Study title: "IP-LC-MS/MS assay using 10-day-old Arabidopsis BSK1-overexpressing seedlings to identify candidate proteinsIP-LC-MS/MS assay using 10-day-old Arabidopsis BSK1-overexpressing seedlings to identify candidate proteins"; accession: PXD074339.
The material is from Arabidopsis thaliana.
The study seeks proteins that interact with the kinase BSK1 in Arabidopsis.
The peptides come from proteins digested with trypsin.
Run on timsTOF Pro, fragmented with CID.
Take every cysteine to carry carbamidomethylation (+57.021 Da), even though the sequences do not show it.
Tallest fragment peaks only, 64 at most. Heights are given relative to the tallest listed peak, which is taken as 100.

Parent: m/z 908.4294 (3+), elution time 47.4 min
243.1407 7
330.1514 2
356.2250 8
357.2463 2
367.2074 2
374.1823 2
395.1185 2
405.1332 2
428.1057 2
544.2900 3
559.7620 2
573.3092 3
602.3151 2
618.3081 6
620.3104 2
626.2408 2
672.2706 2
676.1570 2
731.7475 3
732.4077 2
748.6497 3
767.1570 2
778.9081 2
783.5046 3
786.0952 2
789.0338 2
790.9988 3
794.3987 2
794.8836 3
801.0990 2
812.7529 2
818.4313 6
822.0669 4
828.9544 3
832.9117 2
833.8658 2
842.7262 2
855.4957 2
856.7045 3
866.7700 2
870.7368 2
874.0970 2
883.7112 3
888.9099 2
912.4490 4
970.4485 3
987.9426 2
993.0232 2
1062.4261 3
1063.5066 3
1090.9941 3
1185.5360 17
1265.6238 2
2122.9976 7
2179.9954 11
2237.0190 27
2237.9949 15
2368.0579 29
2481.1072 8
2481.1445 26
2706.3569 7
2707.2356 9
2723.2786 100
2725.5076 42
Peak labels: 618.3081 [y5]; 818.4313 [y7]; 912.4490 [y16^2]; 2122.9976 [y19]; 2179.9954 [y20]; 2237.0190 [y21]; 2368.0579 [y22]; 2481.1072 [y23]; 870.7368 [y24^3]; 243.1407 [b2]; 356.2250 [b3]; 544.2900 [b5]; 559.7620 [y10-H2O^2]; 987.9426 [b19-H2O^2]; 2723.2786 [parent]; 374.1823 [internal EIM]
Best hit: IEIMGGPSDSRSEVEGCTSIADWAR
Certainty: 90%
Modified residues: only the fixed ones
Elemental formula: C112H179N33O42S2
Mass error: +12.4 ppm
Share of listed intensity explained: 51%
Backbone bonds with an ion: 9 of 24
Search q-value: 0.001